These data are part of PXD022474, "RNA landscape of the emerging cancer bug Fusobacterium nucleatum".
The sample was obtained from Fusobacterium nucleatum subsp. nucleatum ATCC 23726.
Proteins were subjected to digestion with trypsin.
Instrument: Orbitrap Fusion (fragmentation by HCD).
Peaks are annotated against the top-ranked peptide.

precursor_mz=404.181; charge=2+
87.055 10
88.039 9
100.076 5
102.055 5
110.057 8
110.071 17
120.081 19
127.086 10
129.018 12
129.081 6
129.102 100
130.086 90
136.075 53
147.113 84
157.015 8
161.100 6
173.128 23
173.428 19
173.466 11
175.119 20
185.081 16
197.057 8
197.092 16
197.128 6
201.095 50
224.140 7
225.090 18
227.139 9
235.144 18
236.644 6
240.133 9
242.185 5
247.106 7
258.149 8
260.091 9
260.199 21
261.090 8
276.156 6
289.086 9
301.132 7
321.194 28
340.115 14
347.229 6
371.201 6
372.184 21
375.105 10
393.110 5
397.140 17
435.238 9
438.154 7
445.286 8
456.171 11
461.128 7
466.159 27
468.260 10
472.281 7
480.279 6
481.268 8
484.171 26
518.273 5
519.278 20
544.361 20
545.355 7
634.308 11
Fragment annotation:
147.113: y1 +K
260.199: y2 +I
347.229: y3 +S
519.278: y5 +DG
634.308: y6 +D
289.086: b2 +(+26)-M(ox)D
461.128: b4 +DG
129.102: y1-H2O
130.086: y1-NH3
242.185: y2-H2O
340.115: b3-CH4SO
484.171: b5-CH4SO
261.090: a2
372.184: p-CH4SO++
88.039: imm D
Proposed sequence: (+26)-M(ox)DDGSIK - about even, 45%; or (+26)-M(ox)DDGSLK - about even, 45%
Observed mass: 806.347 Da